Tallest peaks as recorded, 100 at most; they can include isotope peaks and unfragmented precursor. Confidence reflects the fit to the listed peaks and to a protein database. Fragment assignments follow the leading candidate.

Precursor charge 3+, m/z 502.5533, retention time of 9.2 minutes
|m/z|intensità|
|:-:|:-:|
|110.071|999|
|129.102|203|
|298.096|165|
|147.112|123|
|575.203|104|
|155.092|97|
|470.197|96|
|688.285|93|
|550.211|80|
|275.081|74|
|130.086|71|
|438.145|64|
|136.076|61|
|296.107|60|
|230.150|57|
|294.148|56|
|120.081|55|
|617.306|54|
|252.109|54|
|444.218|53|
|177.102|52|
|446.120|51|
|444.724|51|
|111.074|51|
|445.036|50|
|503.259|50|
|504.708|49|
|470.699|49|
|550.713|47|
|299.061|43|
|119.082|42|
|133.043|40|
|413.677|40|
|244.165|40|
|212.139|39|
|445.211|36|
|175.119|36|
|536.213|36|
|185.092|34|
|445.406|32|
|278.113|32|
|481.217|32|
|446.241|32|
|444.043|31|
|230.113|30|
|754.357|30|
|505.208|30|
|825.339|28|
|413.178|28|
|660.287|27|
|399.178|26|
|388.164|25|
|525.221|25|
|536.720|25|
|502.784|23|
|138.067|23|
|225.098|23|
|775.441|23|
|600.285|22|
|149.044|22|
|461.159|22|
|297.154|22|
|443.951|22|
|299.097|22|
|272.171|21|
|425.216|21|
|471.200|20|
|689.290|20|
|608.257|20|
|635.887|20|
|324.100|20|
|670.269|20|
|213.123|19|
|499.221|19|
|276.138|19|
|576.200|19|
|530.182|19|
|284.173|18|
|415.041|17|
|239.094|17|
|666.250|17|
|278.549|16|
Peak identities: 110.071 (imm(H)) | 129.102 (y1-H2O) | 298.096 (b2) | 147.112 (y1) | 575.203 (b4) | 470.197 (b7++) | 688.285 (b5) | 550.211 (b8++) | 275.081 (internal NC[Carbamidomethyl]) | 130.086 (y1-NH3) | 438.145 (internal C[Carbamidomethyl]YN) | 136.076 (imm(Y)) | 296.107 (internal C[Carbamidomethyl]Y-CO) | 230.150 (y2-CH4SO) | 294.148 (y2) | 617.306 (y5-CH4SO) | 252.109 (internal HN) | 111.074 (imm(H) iso1) | 470.699 (b7++ iso1) | 550.713 (b8++ iso1) | 133.043 (imm(C(cam))) | 278.113 (internal YN) | 481.217 (precursor-CH4SO+++) | 825.339 (b6) | 413.178 (b6++) | 660.287 (a5) | 388.164 (internal NC[Carbamidomethyl]I) | 525.221 (internal IHNC[Carbamidomethyl]) | 461.159 (b3) | 299.097 (b2 iso1) | 471.200 (b7++ iso2) | 689.290 (b5 iso1) | 324.100 (internal C[Carbamidomethyl]Y) | 670.269 (b5-H2O) | 276.138 (y2-H2O)
Possible peptides: {"HC[Carbamidomethyl]YNIHNC[Carbamidomethyl]IM[Oxidation]K": "firm, 99%"}
PTMs: carbamidomethylation on C2, carbamidomethylation on C8 and oxidation on M10
Theoretical neutral mass: 1504.6374 Da
Share of listed intensity explained: 66%
Backbone bonds with an ion: 9 of 10
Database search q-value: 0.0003
Observed mass: 1504.638 Da

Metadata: The digest was prepared with trypsin. Run on Q Exactive, fragmented with HCD.